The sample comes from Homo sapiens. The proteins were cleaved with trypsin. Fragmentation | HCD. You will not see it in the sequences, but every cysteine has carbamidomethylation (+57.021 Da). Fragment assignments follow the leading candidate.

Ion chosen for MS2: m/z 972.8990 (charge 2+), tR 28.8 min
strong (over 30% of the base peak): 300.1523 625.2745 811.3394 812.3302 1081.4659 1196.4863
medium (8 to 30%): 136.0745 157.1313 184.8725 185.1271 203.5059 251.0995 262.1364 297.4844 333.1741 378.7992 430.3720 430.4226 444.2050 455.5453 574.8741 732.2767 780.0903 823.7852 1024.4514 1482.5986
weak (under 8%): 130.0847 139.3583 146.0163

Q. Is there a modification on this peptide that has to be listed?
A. None.

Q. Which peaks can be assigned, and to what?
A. y2 +DK 262.1364 | y3 +A 333.1741 | y5 +YE 625.2745 | y7 +GE 811.3394 | y9 +NV 1024.4514 | y10 +G 1081.4659 | y11 +D 1196.4863 | y14 +NGD 1482.5986 | b2 +LA 185.1271 | b3 +D 300.1523 | y1-NH3 130.0847 | y4-H2O 444.2050 | b7-NH3 732.2767 | a2 157.1313 | immonium Y 136.0745

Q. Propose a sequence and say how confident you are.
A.
* LADYNGDDGNVGEYEADK: almost certain

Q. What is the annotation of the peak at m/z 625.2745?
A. Ion y5 is the peak at m/z 625.2745: the last 5 residues (YEADK), charge 1+.

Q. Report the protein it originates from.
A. Protein GOLM2 (GOLM2, Q6P4E1), residues 376 to 393.

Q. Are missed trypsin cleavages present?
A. No missed sites.